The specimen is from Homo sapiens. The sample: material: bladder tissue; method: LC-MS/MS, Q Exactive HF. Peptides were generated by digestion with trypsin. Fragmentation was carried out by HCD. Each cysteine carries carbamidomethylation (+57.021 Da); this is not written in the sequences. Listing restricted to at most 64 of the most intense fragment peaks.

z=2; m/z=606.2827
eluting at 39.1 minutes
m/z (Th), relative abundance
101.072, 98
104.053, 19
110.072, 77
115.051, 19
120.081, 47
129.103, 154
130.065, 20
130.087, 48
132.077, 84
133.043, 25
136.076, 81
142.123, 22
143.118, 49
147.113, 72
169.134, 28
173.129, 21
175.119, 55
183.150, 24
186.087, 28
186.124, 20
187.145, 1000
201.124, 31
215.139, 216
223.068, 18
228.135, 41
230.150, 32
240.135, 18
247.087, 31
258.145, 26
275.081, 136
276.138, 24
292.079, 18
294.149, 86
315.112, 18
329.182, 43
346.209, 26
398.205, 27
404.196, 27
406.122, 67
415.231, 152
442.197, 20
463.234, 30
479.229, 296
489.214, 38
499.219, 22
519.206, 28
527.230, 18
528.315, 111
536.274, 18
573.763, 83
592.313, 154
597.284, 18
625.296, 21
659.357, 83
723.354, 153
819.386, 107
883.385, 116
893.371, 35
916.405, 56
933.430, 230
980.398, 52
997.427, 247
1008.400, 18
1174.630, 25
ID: TLNCMIGQM[Oxidation]K - very strong
Molecular formula: C48H86N14O16S3 | Theoretical neutral mass: 1210.5508 Da | Intensity explained: 80% | From protein: Exocyst complex component 5 (EXOC5, O00471) | Protein positions: 539-548 | Residues whose order the peaks leave open: T1-L2, G7-Q8
Assigned peaks:
187.15 a2+
479.23 y4+
997.43 y8+
933.43 y8-CH4SO+
215.14 b2+
592.31 y5+
129.10 y1-H2O+
723.35 y6+
415.23 y4-CH4SO+
275.08 internal NC
883.39 y7+
528.32 y5-CH4SO+
819.39 y7-CH4SO+
101.07 immonium Q
294.15 y2+
659.36 y6-CH4SO+
147.11 y1+
406.12 internal NCM
980.40 y8-NH3+
130.09 y1-NH3+
329.18 b3+
228.14 internal LN
489.21 b4+
230.15 y2-CH4SO+
247.09 internal NC-CO
519.21 internal LNCM
186.09 internal GQ
404.20 y3-H2O+
133.04 immonium C(cam)
276.14 y2-H2O+
499.22 y8++
442.20 y7++
104.05 immonium M
292.08 internal CM
597.28 prec-H2O++